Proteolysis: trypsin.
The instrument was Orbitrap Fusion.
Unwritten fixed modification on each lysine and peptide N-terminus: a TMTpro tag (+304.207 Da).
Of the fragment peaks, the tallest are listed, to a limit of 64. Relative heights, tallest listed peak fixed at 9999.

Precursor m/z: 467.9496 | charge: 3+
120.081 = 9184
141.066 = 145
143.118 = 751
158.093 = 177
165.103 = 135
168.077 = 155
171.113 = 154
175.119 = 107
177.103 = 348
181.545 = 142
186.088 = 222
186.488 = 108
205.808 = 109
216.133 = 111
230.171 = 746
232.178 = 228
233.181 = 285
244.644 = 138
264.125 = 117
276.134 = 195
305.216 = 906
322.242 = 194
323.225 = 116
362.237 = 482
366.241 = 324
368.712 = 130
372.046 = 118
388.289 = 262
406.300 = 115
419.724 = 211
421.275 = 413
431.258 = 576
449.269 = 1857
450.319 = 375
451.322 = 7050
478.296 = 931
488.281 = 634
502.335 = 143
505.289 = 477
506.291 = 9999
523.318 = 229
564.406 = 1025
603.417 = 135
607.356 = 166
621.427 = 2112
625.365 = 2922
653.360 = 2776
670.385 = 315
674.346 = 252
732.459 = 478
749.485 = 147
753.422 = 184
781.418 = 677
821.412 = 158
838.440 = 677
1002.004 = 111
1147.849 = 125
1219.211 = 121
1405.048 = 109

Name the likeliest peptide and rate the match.
GSGFQGLK, probability 0.99

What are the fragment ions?
451.322	y1
564.406	y2
621.427	y3
749.485	y4
362.237	b1
449.269	b2
506.291	b3
653.360	b4
781.418	b5
838.440	b6
603.417	y3-H2O
732.459	y4-NH3
431.258	b2-H2O
488.281	b3-H2O
821.412	b6-NH3
421.275	a2
478.296	a3
625.365	a4
753.422	a5
143.118	internal GL-CO
158.093	internal QG-CO
171.113	internal GL
186.088	internal QG
276.134	internal FQ
120.081	imm(F)
305.216	tag ion

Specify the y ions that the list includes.
y1, y2, y3 and y4.

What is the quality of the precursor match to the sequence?
-0.2 ppm, based on a calculated m/z of 467.9497.

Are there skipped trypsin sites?
Zero missed sites.

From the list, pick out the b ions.
b1, b2, b3, b4, b5 and b6.